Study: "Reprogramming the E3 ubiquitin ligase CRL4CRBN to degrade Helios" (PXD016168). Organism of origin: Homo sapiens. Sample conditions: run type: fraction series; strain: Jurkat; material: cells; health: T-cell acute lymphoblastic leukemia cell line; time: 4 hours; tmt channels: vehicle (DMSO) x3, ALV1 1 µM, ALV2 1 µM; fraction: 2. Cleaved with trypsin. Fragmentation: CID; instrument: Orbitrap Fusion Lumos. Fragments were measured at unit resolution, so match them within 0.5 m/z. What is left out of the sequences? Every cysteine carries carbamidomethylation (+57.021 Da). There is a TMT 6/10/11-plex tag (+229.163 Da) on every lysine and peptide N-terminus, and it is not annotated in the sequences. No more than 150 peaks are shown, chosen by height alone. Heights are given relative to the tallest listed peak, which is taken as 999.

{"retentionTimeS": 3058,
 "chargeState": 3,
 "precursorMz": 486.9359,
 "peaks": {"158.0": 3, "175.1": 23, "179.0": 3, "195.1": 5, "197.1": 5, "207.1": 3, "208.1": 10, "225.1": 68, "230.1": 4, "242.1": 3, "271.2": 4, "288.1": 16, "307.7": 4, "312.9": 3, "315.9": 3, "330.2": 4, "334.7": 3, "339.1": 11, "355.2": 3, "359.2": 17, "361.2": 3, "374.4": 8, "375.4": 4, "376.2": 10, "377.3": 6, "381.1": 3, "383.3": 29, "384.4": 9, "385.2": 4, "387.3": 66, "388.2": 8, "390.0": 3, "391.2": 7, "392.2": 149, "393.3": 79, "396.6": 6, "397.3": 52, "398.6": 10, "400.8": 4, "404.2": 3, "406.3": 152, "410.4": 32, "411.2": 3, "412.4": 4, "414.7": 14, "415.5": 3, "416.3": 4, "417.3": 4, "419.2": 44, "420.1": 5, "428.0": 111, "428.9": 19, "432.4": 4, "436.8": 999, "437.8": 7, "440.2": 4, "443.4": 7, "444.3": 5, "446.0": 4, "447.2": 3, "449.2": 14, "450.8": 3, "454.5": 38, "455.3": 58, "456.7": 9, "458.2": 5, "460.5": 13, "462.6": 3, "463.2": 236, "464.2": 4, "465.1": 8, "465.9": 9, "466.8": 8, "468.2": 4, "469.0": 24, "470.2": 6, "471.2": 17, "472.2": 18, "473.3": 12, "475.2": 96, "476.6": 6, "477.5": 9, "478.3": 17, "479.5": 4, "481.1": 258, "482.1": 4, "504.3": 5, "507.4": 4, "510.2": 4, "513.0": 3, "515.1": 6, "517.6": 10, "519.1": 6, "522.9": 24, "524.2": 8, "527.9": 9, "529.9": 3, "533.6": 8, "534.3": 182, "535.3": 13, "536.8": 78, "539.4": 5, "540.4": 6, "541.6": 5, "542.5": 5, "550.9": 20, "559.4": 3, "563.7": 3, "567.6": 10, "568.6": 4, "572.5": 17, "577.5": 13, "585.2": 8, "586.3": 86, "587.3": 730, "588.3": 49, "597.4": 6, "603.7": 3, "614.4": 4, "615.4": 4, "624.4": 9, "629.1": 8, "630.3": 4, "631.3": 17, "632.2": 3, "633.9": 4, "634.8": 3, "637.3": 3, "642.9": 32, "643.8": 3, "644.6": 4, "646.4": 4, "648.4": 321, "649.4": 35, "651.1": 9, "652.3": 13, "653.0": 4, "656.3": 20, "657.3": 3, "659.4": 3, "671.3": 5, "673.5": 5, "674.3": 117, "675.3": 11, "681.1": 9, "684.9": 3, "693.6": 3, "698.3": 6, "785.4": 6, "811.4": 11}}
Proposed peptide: EIDSHNFVIR, 0.99
Modified residues: only the fixed ones
Formula: C62[13C]4H104N17[15N]O19
Calculated mass: 1457.7830 Da
Error: +2.0 ppm
Intensity explained: 72%
Bonds covered: 7 of 9
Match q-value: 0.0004
From protein: CMP-N-acetylneuraminate-poly-alpha-2,8-sialyltransferase (ST8SIA4, Q92187)
Organism: Homo sapiens
Order not fixed by the main ion series: E1-D3
Interpreted peaks: 436.8 is y7++ | 587.3 is b3 | 648.4 is y5 | 481.1 is p-H2O+++ | 463.2 is b6++ | 534.3 is y4 | 406.3 is b5++ | 674.3 is b4 | 428.0 is y7-H2O++ or y7-NH3++ | 586.3 is b8++ | 536.8 is b7++ | 387.3 is y3 | 397.3 is b5-H2O++ | 588.3 is b3 13C | 649.4 is y5 13C | 642.9 is b9++ | 175.1 is y1 | 656.3 is b4-H2O | 535.3 is y4 13C | 675.3 is b4 13C | 388.2 is y3 13C | 657.3 is b4-H2O 13C